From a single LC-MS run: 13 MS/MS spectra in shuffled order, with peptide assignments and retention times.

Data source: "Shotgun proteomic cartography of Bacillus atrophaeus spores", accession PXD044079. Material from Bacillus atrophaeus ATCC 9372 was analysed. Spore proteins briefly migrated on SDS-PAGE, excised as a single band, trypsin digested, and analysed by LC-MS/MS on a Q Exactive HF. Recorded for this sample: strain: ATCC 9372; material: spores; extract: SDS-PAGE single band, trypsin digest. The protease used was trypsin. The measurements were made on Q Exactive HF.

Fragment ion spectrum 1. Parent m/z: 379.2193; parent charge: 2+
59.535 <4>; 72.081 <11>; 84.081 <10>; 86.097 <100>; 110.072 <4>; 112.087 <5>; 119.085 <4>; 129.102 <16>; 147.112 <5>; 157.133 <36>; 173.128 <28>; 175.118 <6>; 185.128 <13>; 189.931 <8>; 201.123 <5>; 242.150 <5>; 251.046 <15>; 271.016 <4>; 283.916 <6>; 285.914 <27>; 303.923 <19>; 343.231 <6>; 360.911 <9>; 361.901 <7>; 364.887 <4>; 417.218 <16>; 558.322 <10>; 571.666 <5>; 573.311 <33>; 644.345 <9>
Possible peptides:
1) LAGVNAGR | 0.99
Peak identities: y(1) at 175.118, y(4) at 417.218, y(6) at 573.311, y(7) at 644.345, b(2) at 185.128, b(3) at 242.150, a(2) at 157.133, imm. V at 72.081, imm. L/I at 86.097, imm. R-NH3 at 112.087
Elution time: 26.6 minutes

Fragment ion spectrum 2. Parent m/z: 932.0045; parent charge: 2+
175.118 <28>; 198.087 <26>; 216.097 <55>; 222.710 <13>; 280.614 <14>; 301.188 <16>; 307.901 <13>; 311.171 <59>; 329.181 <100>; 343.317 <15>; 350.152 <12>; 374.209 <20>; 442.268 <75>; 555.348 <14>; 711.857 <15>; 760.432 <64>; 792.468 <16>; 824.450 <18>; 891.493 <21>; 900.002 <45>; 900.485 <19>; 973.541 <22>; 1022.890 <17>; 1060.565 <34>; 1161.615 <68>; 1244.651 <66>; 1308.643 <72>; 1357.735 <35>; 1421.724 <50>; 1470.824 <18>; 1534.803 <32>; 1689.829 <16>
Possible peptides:
1) NTILIM(ox)TSNVGASELKR | 0.99
Peak identities: y(1) at 175.118, y(7) at 760.432, y(9) at 973.541, y(10) at 1060.565, y(11) at 1161.615, y(12) at 1308.643, y(13) at 1421.724, y(14) at 1534.803, y(15)^2 at 824.450, b(2) at 216.097, b(3) at 329.181, b(4) at 442.268, b(5) at 555.348, y(12)-CH4SO at 1244.651, y(13)-CH4SO at 1357.735, y(14)-CH4SO at 1470.824, b(2)-H2O at 198.087, b(3)-H2O at 311.171, a(3) at 301.188, precursor-CH4SO^2 at 900.002, internal LIM(ox) at 374.209
Elution time: 70.5 minutes

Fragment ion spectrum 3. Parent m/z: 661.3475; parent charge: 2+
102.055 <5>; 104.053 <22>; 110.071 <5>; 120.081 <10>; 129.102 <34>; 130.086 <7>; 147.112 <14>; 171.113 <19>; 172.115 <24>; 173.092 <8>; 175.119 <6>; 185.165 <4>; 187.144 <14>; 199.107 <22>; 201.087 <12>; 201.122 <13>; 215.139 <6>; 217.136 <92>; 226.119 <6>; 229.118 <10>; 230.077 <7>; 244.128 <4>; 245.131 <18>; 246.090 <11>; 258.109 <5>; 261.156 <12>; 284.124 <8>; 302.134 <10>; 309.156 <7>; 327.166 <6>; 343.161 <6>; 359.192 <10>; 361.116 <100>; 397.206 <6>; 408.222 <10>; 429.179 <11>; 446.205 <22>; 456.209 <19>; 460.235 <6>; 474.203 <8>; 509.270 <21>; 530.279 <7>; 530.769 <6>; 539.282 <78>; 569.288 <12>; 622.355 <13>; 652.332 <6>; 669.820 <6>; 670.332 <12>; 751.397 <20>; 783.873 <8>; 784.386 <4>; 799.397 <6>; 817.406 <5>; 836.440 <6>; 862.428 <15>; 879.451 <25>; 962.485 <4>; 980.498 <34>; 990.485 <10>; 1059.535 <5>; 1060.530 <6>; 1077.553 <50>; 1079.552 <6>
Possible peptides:
1) MLPTQEITFNK | 0.99
Peak identities: y(1) at 147.112, y(2) at 261.156, y(3) at 408.222, y(4) at 509.270, y(5) at 622.355, y(6) at 751.397, y(7) at 879.451, y(8) at 980.498, y(9) at 1077.553, y(9)^2 at 539.282, b(2) at 245.131, y(1)-H2O at 129.102, y(1)-NH3 at 130.086, y(2)-NH3 at 244.128, y(7)-NH3 at 862.428, y(8)-H2O at 962.485, y(9)-H2O at 1059.535, y(9)-NH3 at 1060.530, y(9)-H2O^2 at 530.279, y(9)-NH3^2 at 530.769, a(2) at 217.136, precursor-H2O^2 at 652.332, internal PT-CO at 171.113, internal IT-CO at 187.144, internal PT at 199.107, internal IT at 215.139, internal QE at 258.109, internal PTQ-H2O at 309.156, internal PTQ at 327.166, internal PTQE at 456.209, internal PTQEI at 569.288, imm. E at 102.055, imm. M at 104.053, imm. F at 120.081
Elution time: 82.5 minutes

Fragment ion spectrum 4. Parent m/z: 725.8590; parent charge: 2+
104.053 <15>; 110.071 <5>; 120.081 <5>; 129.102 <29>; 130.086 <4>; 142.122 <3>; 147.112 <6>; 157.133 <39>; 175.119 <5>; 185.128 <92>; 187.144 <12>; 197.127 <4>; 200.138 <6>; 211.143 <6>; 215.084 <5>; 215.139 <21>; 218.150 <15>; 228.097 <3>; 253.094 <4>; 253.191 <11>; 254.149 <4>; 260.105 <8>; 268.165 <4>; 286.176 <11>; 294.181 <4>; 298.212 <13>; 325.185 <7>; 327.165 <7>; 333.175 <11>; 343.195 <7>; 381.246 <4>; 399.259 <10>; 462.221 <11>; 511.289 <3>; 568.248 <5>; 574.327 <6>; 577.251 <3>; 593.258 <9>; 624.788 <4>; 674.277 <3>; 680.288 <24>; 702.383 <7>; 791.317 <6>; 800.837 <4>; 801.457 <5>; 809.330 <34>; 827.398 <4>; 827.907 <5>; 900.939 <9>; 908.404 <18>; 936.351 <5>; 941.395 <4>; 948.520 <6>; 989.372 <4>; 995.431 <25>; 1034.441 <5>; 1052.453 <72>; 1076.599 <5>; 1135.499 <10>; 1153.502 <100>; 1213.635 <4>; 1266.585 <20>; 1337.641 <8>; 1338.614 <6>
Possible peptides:
1) IAITGSVESMEDAK | 0.99
Peak identities: y(1) at 147.112, y(2) at 218.150, y(3) at 333.175, y(4) at 462.221, y(5) at 593.258, y(6) at 680.288, y(7) at 809.330, y(8) at 908.404, y(9) at 995.431, y(10) at 1052.453, y(11) at 1153.502, y(11)^2 at 577.251, y(12) at 1266.585, b(2) at 185.128, b(3) at 298.212, b(4) at 399.259, y(1)-H2O at 129.102, y(1)-NH3 at 130.086, y(2)-H2O at 200.138, y(7)-H2O at 791.317, y(10)-H2O at 1034.441, y(11)-H2O at 1135.499, y(11)-H2O^2 at 568.248, y(12)-H2O^2 at 624.788, b(4)-H2O at 381.246, a(2) at 157.133, internal IT-CO at 187.144, internal IT-H2O at 197.127, internal IT at 215.139, internal AIT-H2O at 268.165, internal AIT at 286.176, internal AITG at 343.195, imm. M at 104.053
Elution time: 76.4 minutes

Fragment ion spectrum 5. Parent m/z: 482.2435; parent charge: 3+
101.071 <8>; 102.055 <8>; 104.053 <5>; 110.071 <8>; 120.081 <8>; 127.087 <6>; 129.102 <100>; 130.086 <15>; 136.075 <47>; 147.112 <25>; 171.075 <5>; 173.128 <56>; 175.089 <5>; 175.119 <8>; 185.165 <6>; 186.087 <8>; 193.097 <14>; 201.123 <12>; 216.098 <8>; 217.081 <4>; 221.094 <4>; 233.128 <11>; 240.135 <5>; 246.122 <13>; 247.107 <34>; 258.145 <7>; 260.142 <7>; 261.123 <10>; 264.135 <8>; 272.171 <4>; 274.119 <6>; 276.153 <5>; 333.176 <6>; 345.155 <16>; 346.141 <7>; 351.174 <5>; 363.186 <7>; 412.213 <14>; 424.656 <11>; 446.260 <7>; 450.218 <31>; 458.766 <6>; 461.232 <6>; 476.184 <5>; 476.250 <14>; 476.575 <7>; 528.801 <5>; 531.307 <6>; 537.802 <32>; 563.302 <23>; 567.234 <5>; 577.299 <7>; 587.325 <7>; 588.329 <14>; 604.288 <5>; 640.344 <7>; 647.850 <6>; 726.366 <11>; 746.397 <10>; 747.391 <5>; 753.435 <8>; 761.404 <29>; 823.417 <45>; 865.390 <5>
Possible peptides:
1) QYAMKPYISSEK | 0.99
Peak identities: y(1) at 147.112, y(2) at 276.153, y(3) at 363.186, y(4) at 450.218, y(5) at 563.302, y(6) at 726.366, y(7) at 823.417, y(7)^2 at 412.213, y(10)^2 at 577.299, y(1)-H2O at 129.102, y(1)-NH3 at 130.086, y(2)-H2O at 258.145, b(2)-H2O at 274.119, b(3)-H2O at 345.155, b(3)-NH3 at 346.141, b(5)-H2O at 604.288, b(6)-H2O^2 at 351.174, b(7)-NH3 at 865.390, a(1) at 101.071, a(2) at 264.135, imm. E at 102.055, imm. M at 104.053, imm. Y at 136.075
Elution time: 45.4 minutes

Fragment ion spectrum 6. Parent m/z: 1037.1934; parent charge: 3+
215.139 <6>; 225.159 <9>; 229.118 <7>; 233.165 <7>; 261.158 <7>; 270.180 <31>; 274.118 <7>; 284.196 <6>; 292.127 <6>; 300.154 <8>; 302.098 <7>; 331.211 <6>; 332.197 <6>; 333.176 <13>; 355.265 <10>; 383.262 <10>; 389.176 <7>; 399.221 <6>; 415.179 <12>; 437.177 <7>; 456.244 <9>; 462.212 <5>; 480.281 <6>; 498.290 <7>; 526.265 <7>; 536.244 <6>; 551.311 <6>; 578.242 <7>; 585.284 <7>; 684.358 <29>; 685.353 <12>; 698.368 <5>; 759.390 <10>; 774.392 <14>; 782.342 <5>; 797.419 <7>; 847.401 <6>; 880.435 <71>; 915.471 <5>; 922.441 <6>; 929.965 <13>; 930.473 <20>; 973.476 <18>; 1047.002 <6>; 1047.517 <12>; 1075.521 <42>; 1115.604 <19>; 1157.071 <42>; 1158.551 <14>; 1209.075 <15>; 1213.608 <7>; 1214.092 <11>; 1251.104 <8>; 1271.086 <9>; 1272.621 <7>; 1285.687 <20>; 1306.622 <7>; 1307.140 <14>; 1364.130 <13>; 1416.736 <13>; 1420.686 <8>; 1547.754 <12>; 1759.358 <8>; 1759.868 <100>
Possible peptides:
1) VGLIDADIYGFSVPDMMGITVRPTVEGEK | 0.99
Peak identities: y(3) at 333.176, y(4) at 462.212, y(7) at 759.390, y(8) at 915.471, y(10) at 1115.604, y(12) at 1285.687, y(13) at 1416.736, y(14) at 1547.754, y(14)^2 at 774.392, y(16) at 1759.868, y(16)^2 at 880.435, y(17)^2 at 929.965, y(18)^2 at 973.476, y(19)^2 at 1047.002, y(20)^2 at 1075.521, y(21)^2 at 1157.071, y(22)^2 at 1213.608, y(24)^2 at 1306.622, y(25)^2 at 1364.130, y(26)^2 at 1420.686, b(3) at 270.180, b(4) at 383.262, b(5) at 498.290, b(7) at 684.358, b(5)-H2O at 480.281, b(6)-H2O at 551.311, a(4) at 355.265, internal IT at 215.139, internal ID at 229.118, internal GFS-H2O at 274.118, internal GLI at 284.196, internal GFS at 292.127, internal IDA at 300.154, internal DAD at 302.098, internal GLID at 399.221, internal IDAD at 415.179, y(17)^2+i at 930.473
Elution time: 118.6 minutes

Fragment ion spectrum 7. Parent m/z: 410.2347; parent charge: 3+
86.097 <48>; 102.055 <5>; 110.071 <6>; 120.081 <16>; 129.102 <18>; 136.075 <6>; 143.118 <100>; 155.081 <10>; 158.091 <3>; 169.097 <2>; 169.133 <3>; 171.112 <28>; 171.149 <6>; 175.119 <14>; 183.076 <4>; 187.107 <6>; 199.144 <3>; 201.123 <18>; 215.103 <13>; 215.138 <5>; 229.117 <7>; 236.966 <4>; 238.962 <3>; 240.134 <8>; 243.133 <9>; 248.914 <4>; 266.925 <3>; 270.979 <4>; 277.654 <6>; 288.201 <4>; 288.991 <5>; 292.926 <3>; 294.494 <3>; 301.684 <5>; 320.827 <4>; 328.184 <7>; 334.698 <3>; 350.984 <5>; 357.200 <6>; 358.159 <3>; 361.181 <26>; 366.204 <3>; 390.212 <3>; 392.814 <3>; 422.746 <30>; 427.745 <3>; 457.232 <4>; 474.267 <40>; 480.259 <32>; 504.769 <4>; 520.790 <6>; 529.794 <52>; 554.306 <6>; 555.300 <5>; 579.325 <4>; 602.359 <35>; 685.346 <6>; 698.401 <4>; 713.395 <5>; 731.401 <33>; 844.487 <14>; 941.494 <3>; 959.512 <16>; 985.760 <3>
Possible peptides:
1) AVVDLEKLGER | 0.99
Peak identities: y(1) at 175.119, y(3) at 361.181, y(4) at 474.267, y(5) at 602.359, y(5)^2 at 301.684, y(6) at 731.401, y(6)^2 at 366.204, y(7) at 844.487, y(7)^2 at 422.746, y(8) at 959.512, y(8)^2 at 480.259, y(9)^2 at 529.794, y(10)^2 at 579.325, b(2) at 171.112, y(1)-NH3 at 158.091, y(6)-H2O at 713.395, y(6)-H2O^2 at 357.200, y(8)-H2O at 941.494, y(9)-H2O^2 at 520.790, a(2) at 143.118, internal VV-CO at 171.149, internal VD-CO at 187.107, internal VV at 199.144, internal DL-CO at 201.123, internal VD at 215.103, internal LE-CO at 215.138, internal DL at 229.117, internal LE at 243.133, internal VDL at 328.184, internal DLE at 358.159, imm. L/I at 86.097, imm. E at 102.055
Elution time: 69.6 minutes

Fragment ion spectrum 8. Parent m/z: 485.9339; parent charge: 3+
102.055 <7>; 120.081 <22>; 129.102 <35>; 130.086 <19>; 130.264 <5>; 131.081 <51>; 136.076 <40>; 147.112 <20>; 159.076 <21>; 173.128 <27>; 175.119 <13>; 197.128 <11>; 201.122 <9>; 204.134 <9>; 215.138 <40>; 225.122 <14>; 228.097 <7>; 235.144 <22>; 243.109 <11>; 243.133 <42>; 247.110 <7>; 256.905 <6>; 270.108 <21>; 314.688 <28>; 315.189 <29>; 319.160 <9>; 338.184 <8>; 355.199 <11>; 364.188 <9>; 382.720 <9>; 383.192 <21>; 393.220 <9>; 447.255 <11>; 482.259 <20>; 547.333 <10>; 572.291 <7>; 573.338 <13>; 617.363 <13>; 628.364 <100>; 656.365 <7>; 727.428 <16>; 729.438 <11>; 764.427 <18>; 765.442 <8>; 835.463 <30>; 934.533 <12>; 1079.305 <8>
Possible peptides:
1) SASIYVAFAVKDGK | 0.99
Peak identities: y(1) at 147.112, y(2) at 204.134, y(3) at 319.160, y(4) at 447.255, y(6) at 617.363, y(7) at 764.427, y(7)^2 at 382.720, y(8) at 835.463, y(9) at 934.533, b(2) at 159.076, y(1)-H2O at 129.102, y(1)-NH3 at 130.086, b(3)-H2O at 228.097, a(2) at 131.081, internal SIY at 364.188, imm. F at 120.081, imm. Y at 136.076
Elution time: 75.0 minutes

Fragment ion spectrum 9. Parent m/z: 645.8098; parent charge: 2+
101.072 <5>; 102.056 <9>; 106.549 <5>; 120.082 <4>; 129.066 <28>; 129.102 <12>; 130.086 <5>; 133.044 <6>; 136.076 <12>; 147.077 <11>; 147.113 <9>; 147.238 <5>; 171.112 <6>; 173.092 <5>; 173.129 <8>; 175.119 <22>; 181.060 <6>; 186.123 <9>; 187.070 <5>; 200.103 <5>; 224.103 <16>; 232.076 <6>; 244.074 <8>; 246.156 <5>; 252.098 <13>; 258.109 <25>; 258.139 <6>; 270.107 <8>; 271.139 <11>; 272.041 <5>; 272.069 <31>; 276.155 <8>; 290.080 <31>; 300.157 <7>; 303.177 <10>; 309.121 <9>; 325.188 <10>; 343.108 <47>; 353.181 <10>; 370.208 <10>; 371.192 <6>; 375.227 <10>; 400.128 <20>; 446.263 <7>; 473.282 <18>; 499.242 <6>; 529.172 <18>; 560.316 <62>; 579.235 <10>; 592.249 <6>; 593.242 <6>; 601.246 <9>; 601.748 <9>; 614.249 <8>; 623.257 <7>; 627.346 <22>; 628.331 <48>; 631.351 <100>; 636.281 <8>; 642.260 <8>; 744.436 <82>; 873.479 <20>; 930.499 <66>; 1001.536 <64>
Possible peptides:
1) EC(cam)AGELASGIQR | 0.99
Peak identities: y(1) at 175.119, y(2) at 303.177, y(4) at 473.282, y(5) at 560.316, y(6) at 631.351, y(7) at 744.436, y(8) at 873.479, y(9) at 930.499, y(10) at 1001.536, b(2) at 290.080, b(2)-H2O at 272.069, b(3)-H2O at 343.108, b(4)-H2O at 400.128, b(5)-H2O at 529.172, b(6)-H2O at 642.260, a(1) at 102.056, internal AG at 129.066, internal GI at 171.112, internal GE at 187.070, internal C(cam)A at 232.076, internal AGE at 258.109, internal GEL at 300.157, internal AGEL at 371.192, imm. Q at 101.072, imm. C(cam) at 133.044
Elution time: 52.4 minutes

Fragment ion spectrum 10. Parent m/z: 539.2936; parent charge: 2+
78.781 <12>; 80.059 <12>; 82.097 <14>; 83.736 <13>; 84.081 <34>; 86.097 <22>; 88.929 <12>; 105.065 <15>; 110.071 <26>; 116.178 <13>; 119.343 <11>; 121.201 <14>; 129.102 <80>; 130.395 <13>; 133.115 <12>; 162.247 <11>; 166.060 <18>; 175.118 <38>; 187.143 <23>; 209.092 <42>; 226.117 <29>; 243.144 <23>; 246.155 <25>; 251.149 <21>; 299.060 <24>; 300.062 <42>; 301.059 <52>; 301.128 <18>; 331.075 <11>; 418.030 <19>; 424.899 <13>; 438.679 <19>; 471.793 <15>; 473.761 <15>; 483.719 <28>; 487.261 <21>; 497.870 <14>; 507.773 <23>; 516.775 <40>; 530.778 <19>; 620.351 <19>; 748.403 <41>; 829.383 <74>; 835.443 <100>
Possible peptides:
1) NKSQFQIGR | 0.99
Peak identities: y(1) at 175.118, y(5) at 620.351, y(6) at 748.403, y(7) at 835.443, b(2) at 243.144, y(8)-NH3^2 at 473.761, b(2)-NH3 at 226.117, precursor-NH3^2 at 530.778, imm. K-NH3 at 84.081, imm. L/I at 86.097
Elution time: 29.6 minutes

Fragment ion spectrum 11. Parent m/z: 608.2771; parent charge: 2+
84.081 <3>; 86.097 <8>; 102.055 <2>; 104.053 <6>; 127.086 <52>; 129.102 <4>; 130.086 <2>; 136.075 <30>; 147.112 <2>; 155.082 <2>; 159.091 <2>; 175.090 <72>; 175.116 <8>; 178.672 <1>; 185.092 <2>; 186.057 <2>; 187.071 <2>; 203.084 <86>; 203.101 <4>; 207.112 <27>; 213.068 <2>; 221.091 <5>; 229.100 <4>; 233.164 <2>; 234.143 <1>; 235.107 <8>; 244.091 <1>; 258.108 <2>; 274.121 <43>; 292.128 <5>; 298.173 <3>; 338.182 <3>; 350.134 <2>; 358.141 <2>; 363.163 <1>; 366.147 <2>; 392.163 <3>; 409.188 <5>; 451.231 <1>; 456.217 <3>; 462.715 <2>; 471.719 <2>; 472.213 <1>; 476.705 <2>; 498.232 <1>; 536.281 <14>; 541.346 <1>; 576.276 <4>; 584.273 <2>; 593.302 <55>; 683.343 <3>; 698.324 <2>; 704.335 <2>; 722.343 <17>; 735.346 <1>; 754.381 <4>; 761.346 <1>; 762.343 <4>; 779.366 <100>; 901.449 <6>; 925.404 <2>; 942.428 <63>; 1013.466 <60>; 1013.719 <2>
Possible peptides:
1) AMAYGEGPTYR | 0.99
Peak identities: y(1) at 175.116, y(2) at 338.182, y(4) at 536.281, y(5) at 593.302, y(6) at 722.343, y(7) at 779.366, y(8) at 942.428, y(8)^2 at 471.719, y(9) at 1013.466, b(2) at 203.084, b(3) at 274.121, y(5)-NH3 at 576.276, y(6)-H2O at 704.335, y(7)-NH3 at 762.343, y(8)-NH3 at 925.404, y(8)-H2O^2 at 462.715, y(9)-H2O^2 at 498.232, a(2) at 175.090, internal GP-CO at 127.086, internal GP at 155.082, internal GE at 187.071, internal AY-CO at 207.112, internal YG at 221.091, internal AY at 235.107, internal GEG at 244.091, internal AYG at 292.128, internal YGE at 350.134, internal MAY at 366.147, imm. E at 102.055, imm. M at 104.053, imm. Y at 136.075
Elution time: 48.7 minutes

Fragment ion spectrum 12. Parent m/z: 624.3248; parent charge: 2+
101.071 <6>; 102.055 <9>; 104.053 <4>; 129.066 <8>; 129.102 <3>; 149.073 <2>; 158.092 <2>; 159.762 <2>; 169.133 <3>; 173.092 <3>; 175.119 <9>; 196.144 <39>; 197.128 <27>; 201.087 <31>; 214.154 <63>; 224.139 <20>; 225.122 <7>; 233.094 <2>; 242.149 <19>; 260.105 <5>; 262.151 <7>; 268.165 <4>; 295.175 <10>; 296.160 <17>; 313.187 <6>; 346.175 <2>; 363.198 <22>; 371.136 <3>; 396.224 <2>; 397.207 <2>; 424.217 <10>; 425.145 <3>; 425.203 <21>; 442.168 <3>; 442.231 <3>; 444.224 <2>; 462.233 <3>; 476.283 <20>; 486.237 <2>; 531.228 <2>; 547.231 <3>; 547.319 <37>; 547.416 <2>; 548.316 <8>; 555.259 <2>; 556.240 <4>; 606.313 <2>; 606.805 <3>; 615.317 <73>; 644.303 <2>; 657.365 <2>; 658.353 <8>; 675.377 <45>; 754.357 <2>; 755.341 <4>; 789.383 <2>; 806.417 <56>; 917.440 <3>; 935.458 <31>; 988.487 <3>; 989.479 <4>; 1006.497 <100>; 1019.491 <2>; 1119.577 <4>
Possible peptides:
1) QIAEMQALTSR | 0.99
Peak identities: y(1) at 175.119, y(2) at 262.151, y(3) at 363.198, y(4) at 476.283, y(5) at 547.319, y(6) at 675.377, y(7) at 806.417, y(8) at 935.458, y(9) at 1006.497, y(10) at 1119.577, b(2) at 242.149, b(3) at 313.187, b(4) at 442.231, y(1)-NH3 at 158.092, y(3)-NH3 at 346.175, y(6)-H2O at 657.365, y(6)-NH3 at 658.353, y(9)-H2O at 988.487, y(9)-NH3 at 989.479, b(2)-H2O at 224.139, b(2)-NH3 at 225.122, b(3)-H2O at 295.175, b(3)-NH3 at 296.160, b(4)-H2O at 424.217, b(4)-NH3 at 425.203, b(5)-H2O at 555.259, b(5)-NH3 at 556.240, b(7)-H2O at 754.357, b(7)-NH3 at 755.341, a(1) at 101.071, a(2) at 214.154, precursor-H2O^2 at 615.317, internal AE-CO at 173.092, internal AE at 201.087, internal MQ at 260.105, internal MQAL at 444.224, imm. E at 102.055, imm. M at 104.053
Elution time: 68.6 minutes

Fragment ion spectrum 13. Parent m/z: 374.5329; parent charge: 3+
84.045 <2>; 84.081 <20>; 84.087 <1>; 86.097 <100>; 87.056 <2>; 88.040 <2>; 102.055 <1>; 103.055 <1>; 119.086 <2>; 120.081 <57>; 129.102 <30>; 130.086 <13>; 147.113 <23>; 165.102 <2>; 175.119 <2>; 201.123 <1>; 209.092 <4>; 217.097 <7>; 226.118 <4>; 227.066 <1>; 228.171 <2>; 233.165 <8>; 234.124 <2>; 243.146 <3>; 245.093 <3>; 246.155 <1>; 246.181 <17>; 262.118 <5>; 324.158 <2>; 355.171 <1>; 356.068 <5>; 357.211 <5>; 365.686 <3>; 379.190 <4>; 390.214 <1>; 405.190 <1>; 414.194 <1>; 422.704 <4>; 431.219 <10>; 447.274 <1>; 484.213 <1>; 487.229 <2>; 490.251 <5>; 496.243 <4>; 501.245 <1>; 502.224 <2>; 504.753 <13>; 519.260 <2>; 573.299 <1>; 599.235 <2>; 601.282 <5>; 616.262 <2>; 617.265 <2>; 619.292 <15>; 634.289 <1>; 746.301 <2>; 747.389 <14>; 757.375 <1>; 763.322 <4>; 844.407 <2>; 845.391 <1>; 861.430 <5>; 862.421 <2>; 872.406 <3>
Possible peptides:
1) IFNKEDEVK | 0.99
Peak identities: y(1) at 147.113, y(2) at 246.181, y(4) at 490.251, y(5) at 619.292, y(6) at 747.389, y(7) at 861.430, y(7)^2 at 431.219, y(8)^2 at 504.753, y(1)-H2O at 129.102, y(1)-NH3 at 130.086, y(2)-H2O at 228.171, y(3)-H2O at 357.211, y(5)-H2O at 601.282, y(6)-NH3^2 at 365.686, y(7)-NH3 at 844.407, y(7)-NH3^2 at 422.704, y(8)-NH3^2 at 496.243, b(2)-H2O at 243.146, a(2) at 233.165, internal FN-CO at 234.124, internal FN at 262.118, internal FNK at 390.214, imm. E-H2O at 84.045, imm. K-NH3 at 84.081, imm. L/I at 86.097, imm. N at 87.056, imm. D at 88.040, imm. E at 102.055, imm. F at 120.081
Elution time: 28.0 minutes